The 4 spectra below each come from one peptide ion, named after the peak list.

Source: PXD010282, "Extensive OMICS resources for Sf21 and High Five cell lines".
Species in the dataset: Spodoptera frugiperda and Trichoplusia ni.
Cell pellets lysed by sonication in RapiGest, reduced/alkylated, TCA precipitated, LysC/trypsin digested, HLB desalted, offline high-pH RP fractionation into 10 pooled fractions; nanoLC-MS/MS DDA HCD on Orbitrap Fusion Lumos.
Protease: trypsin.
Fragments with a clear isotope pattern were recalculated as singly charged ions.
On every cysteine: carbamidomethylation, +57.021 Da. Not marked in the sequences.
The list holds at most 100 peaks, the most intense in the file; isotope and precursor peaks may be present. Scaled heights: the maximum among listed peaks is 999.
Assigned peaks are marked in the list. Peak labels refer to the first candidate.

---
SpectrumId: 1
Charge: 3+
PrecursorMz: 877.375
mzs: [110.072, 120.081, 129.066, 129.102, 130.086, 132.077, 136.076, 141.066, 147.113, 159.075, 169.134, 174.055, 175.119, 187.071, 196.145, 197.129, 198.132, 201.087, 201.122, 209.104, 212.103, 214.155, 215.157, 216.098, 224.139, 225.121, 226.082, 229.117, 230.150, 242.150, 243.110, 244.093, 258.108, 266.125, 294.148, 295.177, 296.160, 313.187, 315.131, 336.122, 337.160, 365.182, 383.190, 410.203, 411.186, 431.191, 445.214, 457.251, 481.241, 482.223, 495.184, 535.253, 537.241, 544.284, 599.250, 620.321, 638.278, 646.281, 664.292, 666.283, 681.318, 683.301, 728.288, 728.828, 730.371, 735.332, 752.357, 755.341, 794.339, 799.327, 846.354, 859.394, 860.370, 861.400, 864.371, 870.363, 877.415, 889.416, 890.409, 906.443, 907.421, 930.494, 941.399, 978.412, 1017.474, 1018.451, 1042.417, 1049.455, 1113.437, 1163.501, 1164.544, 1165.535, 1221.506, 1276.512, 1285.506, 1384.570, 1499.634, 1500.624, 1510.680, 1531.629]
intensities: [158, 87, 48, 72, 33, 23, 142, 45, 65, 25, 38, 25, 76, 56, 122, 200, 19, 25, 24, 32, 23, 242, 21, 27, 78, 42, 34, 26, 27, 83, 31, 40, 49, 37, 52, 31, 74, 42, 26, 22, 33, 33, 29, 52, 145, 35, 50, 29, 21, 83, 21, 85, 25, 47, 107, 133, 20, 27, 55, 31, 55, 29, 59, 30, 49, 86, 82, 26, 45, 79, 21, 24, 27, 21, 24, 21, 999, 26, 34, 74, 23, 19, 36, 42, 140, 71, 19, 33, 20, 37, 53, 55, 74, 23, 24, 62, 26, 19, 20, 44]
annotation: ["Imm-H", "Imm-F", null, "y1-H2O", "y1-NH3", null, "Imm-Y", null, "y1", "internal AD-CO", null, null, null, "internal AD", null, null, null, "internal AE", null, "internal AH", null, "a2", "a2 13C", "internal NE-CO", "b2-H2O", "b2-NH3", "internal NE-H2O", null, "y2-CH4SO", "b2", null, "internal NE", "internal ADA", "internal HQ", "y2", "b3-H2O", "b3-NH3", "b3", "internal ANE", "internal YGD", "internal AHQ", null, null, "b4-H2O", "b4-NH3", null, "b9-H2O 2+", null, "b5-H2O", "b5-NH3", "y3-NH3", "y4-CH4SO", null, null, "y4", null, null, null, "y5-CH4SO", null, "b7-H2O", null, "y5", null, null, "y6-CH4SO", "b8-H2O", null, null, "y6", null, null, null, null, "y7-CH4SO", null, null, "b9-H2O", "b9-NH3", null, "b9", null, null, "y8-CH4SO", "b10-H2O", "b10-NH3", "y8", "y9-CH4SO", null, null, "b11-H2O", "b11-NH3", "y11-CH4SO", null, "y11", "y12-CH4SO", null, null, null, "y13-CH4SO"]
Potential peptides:
1. QLADAAEAHQFYGDANEAESW(+31.99)M(+15.99)K, 90%

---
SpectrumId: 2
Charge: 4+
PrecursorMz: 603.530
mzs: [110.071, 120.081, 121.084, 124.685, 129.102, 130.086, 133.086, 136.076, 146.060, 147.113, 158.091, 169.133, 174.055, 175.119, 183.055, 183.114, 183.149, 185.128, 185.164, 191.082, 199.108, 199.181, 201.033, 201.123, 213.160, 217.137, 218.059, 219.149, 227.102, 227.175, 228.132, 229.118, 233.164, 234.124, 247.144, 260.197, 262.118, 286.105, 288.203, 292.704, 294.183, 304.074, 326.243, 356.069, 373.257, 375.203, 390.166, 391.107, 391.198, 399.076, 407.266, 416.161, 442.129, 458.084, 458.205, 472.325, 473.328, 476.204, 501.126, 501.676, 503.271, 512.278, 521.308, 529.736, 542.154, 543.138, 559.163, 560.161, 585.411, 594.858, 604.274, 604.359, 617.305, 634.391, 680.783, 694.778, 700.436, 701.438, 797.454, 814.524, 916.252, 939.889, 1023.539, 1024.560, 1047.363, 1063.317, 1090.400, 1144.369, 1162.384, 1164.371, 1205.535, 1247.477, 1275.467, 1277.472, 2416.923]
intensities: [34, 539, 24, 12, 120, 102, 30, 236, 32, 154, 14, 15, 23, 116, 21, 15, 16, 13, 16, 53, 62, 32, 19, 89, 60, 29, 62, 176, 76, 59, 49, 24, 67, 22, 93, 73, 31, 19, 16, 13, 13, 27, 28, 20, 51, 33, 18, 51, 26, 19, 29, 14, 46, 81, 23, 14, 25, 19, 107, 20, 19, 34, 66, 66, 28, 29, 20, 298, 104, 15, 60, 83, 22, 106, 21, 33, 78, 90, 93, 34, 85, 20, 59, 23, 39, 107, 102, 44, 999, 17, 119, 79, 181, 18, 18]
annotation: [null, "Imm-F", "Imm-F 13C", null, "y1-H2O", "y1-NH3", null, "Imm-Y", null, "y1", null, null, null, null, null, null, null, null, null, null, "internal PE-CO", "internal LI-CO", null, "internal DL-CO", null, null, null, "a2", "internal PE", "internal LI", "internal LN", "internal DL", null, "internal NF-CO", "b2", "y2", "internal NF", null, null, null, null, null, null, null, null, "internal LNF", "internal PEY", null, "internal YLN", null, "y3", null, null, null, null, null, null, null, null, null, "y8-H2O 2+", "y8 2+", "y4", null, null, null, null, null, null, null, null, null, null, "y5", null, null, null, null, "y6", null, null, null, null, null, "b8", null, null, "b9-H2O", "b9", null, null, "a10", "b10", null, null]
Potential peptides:
1. VFIMDNCEDLIPEYLNFIK with a calcium ion in place of two protons (+37.947 Da); the site is not settled, 90%

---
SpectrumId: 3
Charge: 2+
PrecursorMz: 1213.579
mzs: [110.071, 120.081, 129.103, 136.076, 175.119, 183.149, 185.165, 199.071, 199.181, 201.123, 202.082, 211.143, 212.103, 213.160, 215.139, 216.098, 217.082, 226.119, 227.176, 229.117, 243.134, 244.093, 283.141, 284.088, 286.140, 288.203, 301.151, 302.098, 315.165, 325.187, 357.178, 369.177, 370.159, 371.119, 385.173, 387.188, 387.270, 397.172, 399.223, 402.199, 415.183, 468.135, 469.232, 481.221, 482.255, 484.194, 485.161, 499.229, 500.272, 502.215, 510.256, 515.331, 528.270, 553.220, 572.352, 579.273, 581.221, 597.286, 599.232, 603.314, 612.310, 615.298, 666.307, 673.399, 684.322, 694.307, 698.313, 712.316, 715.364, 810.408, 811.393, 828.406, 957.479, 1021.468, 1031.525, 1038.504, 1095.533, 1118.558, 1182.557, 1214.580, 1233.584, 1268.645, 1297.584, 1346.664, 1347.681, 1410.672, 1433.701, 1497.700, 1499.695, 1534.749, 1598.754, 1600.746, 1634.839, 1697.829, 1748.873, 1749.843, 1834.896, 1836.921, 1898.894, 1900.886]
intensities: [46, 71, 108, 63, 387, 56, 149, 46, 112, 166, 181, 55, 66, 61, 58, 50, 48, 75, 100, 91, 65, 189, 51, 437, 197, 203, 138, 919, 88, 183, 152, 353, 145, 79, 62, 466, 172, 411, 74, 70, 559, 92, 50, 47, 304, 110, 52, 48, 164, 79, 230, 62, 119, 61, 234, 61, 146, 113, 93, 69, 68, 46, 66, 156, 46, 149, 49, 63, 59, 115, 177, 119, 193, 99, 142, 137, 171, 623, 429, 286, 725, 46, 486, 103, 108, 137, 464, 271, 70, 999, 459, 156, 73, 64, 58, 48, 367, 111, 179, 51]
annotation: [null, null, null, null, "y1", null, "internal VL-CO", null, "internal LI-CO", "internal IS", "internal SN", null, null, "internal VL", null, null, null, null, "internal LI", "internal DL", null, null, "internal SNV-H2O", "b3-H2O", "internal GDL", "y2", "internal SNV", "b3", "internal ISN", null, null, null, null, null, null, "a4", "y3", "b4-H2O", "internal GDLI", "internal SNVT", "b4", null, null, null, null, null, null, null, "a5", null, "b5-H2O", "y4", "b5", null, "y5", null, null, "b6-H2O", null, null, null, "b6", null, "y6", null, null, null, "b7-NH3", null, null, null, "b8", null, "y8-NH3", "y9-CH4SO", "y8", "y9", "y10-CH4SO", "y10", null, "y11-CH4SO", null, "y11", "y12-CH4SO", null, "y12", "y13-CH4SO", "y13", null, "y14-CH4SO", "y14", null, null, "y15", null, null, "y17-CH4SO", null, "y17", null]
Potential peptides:
1. EGDLISNVTSIDSGW(+31.99)M(+15.99)TGQVLR, 90%

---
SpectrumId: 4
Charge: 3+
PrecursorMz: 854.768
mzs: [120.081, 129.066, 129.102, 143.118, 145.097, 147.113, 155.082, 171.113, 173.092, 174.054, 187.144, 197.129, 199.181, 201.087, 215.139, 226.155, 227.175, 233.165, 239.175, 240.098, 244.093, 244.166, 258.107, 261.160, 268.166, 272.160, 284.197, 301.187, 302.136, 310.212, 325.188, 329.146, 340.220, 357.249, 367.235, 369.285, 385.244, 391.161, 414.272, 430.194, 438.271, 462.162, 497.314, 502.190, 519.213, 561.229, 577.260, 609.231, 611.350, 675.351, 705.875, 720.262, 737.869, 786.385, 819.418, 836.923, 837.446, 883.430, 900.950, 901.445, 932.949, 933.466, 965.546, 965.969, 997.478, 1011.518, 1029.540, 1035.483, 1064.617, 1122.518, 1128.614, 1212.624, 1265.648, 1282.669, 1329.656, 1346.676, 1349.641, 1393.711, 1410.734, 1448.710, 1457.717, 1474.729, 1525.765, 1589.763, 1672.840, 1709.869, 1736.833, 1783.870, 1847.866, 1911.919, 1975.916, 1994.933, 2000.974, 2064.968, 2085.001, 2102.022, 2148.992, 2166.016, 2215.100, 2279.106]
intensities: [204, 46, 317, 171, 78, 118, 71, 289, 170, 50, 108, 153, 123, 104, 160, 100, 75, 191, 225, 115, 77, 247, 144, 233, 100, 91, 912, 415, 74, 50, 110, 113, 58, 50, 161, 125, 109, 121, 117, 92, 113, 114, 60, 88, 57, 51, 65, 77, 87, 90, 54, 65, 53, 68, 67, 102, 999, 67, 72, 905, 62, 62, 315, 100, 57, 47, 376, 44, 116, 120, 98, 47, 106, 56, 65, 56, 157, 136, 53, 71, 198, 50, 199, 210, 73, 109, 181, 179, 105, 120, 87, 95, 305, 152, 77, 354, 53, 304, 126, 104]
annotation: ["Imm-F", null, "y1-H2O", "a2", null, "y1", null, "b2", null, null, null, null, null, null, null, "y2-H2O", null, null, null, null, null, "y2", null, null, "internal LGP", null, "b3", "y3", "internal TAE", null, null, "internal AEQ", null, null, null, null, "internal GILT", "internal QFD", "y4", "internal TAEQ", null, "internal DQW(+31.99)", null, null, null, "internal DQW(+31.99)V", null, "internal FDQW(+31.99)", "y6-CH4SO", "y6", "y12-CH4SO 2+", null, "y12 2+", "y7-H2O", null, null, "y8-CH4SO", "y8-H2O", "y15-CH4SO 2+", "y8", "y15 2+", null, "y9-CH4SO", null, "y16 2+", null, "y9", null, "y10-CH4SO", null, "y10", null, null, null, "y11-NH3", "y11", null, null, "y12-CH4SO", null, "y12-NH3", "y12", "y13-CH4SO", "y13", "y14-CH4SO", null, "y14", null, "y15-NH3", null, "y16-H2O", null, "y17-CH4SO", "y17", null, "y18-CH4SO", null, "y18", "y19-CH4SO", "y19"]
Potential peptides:
1. LGILTAEQFDQW(+31.99)VKPENM(+15.99)LGPK, 90%